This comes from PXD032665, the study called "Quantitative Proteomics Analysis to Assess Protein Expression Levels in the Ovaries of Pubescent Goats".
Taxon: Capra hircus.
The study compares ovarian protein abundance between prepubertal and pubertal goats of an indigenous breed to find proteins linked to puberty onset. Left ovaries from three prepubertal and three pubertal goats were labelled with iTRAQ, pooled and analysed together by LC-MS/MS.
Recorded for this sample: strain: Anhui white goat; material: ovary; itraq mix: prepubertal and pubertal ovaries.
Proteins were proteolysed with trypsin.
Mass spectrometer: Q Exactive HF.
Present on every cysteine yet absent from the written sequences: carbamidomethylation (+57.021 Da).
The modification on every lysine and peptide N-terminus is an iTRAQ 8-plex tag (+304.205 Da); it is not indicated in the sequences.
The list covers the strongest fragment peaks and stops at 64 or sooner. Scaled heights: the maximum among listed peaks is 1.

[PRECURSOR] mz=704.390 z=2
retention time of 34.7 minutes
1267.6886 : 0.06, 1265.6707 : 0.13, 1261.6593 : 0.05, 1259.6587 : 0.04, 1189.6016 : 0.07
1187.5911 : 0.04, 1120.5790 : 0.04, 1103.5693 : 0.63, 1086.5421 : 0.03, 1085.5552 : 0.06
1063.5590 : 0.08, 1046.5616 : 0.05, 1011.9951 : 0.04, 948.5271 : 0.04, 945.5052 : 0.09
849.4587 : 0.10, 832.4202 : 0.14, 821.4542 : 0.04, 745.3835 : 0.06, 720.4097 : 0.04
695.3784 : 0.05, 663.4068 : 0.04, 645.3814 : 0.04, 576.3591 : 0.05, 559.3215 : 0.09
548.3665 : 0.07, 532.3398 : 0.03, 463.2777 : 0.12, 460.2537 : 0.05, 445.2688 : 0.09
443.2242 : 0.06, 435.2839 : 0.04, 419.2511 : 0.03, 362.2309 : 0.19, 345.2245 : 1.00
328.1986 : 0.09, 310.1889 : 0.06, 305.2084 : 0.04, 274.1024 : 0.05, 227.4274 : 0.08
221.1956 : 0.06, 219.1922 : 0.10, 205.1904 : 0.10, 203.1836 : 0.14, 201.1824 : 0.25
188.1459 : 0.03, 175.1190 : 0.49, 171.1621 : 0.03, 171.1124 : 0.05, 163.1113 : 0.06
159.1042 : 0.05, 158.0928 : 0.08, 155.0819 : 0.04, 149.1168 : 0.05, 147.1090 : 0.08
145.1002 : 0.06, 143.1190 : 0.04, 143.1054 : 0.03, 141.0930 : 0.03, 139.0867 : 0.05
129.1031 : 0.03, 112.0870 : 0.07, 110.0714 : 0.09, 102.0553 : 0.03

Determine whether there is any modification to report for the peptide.
Modifications to report: none.

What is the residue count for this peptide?
Number of residues: 11.

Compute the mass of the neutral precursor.
1406.765 Da. Working: subtract the proton mass 1.00728 from the m/z, then multiply by 2.

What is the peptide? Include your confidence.
GTISGEVDGLR
How sure: 99%

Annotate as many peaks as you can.
immonium E: 102.0553
immonium R-NH3: 112.0870
GL-CO internal: 143.1190
y1-NH3: 158.0928
GL internal: 171.1124
y1: 175.1190
SGE internal: 274.1024
y3-NH3: 328.1986
y3: 345.2245
b1: 362.2309
a2: 435.2839
y4-NH3: 443.2242
b2-H2O: 445.2688
y4: 460.2537
b2: 463.2777
a3: 548.3665
y5: 559.3215
b3: 576.3591
b4-H2O: 645.3814
b4: 663.4068
precursor-H2O++: 695.3784
b5: 720.4097
y7: 745.3835
y8: 832.4202
b6: 849.4587
y9: 945.5052
b7: 948.5271
y10: 1046.5616
b8: 1063.5590
b9: 1120.5790

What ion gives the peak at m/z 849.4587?
The identity of the m/z 849.4587 peak is b6: the first 6 residues (GTISGE), charge 1+.